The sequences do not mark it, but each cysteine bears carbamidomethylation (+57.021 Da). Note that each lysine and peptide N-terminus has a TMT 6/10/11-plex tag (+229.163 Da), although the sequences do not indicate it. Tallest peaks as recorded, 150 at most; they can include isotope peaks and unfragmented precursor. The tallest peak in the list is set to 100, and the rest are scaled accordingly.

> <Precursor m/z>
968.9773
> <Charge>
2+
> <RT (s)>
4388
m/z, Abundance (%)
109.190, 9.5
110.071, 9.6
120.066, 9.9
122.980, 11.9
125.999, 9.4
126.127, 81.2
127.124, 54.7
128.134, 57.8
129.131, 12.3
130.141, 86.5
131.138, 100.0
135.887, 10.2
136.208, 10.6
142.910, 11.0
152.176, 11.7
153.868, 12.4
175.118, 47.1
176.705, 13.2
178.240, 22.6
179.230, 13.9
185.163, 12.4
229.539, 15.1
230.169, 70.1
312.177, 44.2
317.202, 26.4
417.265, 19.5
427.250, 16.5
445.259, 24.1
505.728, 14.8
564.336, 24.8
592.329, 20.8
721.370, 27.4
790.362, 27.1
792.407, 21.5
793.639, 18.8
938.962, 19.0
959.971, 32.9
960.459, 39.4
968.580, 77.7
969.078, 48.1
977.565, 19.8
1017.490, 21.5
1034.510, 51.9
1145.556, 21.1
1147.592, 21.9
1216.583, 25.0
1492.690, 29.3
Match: SQFEAQNIWYEHR [almost certain]
Mods: only the fixed ones; Molecular formula: C85[13C]4H126N23[15N]O25; Precursor mass error: -1.5 ppm; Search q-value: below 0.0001; Protein: Isocitrate dehydrogenase [NADP] (IDH1, A0ABI7YFB6); Species: Felis catus
What each peak is: 175.118 (y1), 312.177 (y2), 790.362 (y5), 1017.490 (y7), 1145.556 (y8), 1216.583 (y9), 1492.690 (y11), 317.202 (b1), 445.259 (b2), 592.329 (b3), 721.370 (b4), 792.407 (b5), 1034.510 (b7), 1147.592 (b8), 427.250 (b2-H2O), 417.265 (a2), 564.336 (a3), 959.971 (precursor-H2O(2+)), 960.459 (precursor-NH3(2+)), 110.071 (Imm-H), 230.169 (intact tag), 126.127 (tag reporter), 127.124 (tag reporter), 128.134 (tag reporter), 129.131 (tag reporter), 130.141 (tag reporter), 131.138 (tag reporter)

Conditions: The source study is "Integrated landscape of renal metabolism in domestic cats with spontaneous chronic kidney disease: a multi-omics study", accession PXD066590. Sample origin: Felis catus. The sample: material: kidney cortex. Proteolysis was carried out with trypsin. What were the spectra measured on? Orbitrap Fusion Lumos.